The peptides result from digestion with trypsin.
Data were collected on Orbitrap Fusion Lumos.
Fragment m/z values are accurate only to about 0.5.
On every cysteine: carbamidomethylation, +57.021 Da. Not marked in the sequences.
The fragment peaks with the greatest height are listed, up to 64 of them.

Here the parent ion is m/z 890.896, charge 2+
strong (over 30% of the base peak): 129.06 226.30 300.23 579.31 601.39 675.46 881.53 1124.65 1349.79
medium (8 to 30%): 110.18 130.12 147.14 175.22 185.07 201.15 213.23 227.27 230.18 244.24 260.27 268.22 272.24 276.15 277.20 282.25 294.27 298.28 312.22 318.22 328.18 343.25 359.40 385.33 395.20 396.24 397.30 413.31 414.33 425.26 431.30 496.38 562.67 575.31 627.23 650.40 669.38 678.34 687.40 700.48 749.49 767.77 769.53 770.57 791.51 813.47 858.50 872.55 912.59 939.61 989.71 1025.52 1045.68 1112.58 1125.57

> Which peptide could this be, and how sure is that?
{"AGDM[+15.9949]DYSSFLVGPSYR": 0.99}

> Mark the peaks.
881.53  precursor-H2O++
129.06  b2
579.31  y5
175.22  y1
1112.58  y10
769.53  y13++
244.24  b3
425.26  y3
791.51  y7
678.34  y6
1025.52  y9
669.38  b6

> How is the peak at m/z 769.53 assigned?
m/z 769.53: y13++, the last 13 residues (MDYSSFLVGPSYR), charge 2+.